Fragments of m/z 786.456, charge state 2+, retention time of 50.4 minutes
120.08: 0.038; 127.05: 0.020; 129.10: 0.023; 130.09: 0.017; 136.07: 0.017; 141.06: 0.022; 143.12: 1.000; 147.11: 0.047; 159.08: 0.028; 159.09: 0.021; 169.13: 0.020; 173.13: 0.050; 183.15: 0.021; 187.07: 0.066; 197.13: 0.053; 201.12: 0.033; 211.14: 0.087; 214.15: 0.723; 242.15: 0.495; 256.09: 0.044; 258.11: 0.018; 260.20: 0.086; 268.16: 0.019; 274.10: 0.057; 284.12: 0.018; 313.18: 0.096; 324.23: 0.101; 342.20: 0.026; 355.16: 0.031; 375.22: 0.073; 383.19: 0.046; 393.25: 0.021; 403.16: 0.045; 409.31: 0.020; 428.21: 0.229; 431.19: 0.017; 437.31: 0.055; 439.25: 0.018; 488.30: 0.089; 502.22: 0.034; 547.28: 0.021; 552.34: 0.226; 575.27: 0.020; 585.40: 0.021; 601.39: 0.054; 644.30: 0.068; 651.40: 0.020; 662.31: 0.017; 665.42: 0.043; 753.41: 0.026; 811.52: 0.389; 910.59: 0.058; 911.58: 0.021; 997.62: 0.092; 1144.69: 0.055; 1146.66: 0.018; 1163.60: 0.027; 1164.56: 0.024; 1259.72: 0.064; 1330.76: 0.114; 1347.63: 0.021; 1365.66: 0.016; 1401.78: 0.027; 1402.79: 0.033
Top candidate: (cam)-LAADFSVPLIIDIK
Match probability: 0.75
Observed mass: 1570.897 Da
Peak assignments: 147.11 is y1 +K | 260.20 is y2 +I | 375.22 is y3 +D | 488.30 is y4 +I | 601.39 is y5 +I | 811.52 is y7 +PL | 910.59 is y8 +V | 997.62 is y9 +S | 1144.69 is y10 +F | 1259.72 is y11 +D | 1330.76 is y12 +A | 242.15 is b2 +(cam)-LA | 313.18 is b3 +A | 428.21 is b4 +D | 575.27 is b5 +F | 662.31 is b6 +S | 129.10 is y1-H2O | 130.09 is y1-NH3 | 644.30 is b6-H2O | 143.12 is a1 | 214.15 is a2 | 547.28 is a5 | 159.08 is int. AD-CO | 169.13 is int. VP-CO | 183.15 is int. PL-CO | 187.07 is int. AD | 197.13 is int. VP | 211.14 is int. PL | 258.11 is int. AAD | 324.23 is int. PLI | 342.20 is int. IID | 437.31 is int. PLII | 552.34 is int. PLIID | 665.42 is int. PLIIDI | 120.08 is imm(F)

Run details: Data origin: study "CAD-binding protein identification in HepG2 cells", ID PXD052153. Species: Homo sapiens. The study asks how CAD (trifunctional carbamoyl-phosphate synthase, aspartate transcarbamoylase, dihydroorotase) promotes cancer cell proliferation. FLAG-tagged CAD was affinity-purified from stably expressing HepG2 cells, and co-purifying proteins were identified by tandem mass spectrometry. Protease for the digest: trypsin. Fragment spectra were generated by HCD and measured on Q Exactive.